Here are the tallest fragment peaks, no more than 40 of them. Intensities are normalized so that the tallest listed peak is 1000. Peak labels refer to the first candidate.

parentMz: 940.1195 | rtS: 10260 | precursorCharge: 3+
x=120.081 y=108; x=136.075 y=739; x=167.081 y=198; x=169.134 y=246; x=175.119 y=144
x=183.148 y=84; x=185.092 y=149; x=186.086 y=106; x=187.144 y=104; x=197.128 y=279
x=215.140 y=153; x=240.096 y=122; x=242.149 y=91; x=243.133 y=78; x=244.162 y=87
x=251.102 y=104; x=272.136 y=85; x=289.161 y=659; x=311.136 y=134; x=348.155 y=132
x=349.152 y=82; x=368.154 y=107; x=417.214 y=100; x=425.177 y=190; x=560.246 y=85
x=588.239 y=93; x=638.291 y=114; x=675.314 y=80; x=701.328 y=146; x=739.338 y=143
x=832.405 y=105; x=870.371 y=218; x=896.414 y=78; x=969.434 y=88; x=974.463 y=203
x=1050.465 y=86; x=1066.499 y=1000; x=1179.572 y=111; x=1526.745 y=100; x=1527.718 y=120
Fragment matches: 136.08: imm. Y, 167.08: internal PS-H2O, 169.13: internal PV-CO, 175.12: y1, 185.09: internal PS, 186.09: internal QG, 187.14: internal LT-CO, 197.13: internal PV, 215.14: internal LT, 240.10: b2-H2O, 251.10: internal SY, 272.14: y2-NH3, 289.16: y2, 311.14: y5-NH3^2, 348.16: internal PSY, 349.15: internal QGY, 368.15: b3-H2O, 425.18: b4-H2O, 588.24: b5-H2O, 638.29: y5, 701.33: b6-H2O, 739.34: y6, 832.41: b7, 870.37: y7, 969.43: y8, 1066.50: y9, 1179.57: y10, 1526.75: y13
Best candidate: EQQGYLLTLDMPSYLPVMTYADNR
Reliability: good
Modified residues: none | Molecular formula: C125H192N30O40S2 | Share of listed intensity explained: 83% | Backbone bonds with an ion: 10 of 23 | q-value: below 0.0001 | Protein's organism: Proteus mirabilis | Stretches of unproven order: E1-L7, T8-M11, P12-Y14, Y20-D22

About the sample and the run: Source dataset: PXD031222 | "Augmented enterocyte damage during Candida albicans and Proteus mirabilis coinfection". The study covers Candida albicans and Proteus mirabilis HI4320. The study asks why coinfection of enterocytes with Candida albicans and Proteus mirabilis causes more host cell damage than either microbe alone. For proteomics, P. mirabilis was grown in plain cell culture medium (KBM) or in Candida-conditioned KBM (CCM) for 5 h. Bacterial pellets (proteome) and supernatants (secretome) were analysed to compare hemolysin HpmA abundance. Conditions of this sample: strain: HI4320; medium: KBM cell culture medium; treatment: none (unconditioned medium); time: 5 h. Protease for the digest: trypsin. The measurements were made on Q Exactive HF.